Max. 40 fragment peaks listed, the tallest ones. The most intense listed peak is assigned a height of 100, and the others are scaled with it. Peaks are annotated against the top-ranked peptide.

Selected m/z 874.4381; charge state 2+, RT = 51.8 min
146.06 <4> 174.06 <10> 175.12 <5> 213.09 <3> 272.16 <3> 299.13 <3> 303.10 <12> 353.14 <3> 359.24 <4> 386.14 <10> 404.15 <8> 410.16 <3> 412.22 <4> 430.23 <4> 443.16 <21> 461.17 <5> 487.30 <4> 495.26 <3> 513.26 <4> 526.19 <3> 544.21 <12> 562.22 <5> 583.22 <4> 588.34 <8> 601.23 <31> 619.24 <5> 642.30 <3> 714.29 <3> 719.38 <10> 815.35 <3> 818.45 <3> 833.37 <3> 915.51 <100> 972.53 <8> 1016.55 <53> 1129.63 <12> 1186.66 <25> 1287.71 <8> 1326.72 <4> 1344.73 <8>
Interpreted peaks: 175.12 = y1 | 359.24 = y3 | 487.30 = y4 | 588.34 = y5 | 719.38 = y6 | 818.45 = y7 | 915.51 = y8 | 1016.55 = y9 | 1129.63 = y10 | 1186.66 = y11 | 1287.71 = y12 | 1344.73 = y13 | 174.06 = b1 | 303.10 = b2 | 404.15 = b3 | 461.17 = b4 | 562.22 = b5 | 619.24 = b6 | 833.37 = b8 | 1326.72 = y13-H2O | 386.14 = b3-H2O | 443.16 = b4-H2O | 544.21 = b5-H2O | 601.23 = b6-H2O | 815.35 = b8-H2O | 146.06 = a1 | 272.16 = internal-TGL
Assignment: [+42.0106]-METGTGLTPVMTQALR
Estimated probability: 99%
Formula: C73H126N20O25S2
Backbone bonds with an ion: 14 of 15
From protein: Proline-rich protein 11 (PRR11, Q96HE9)

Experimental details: The biological source of the sample is Homo sapiens. Fragmentation was done with HCD.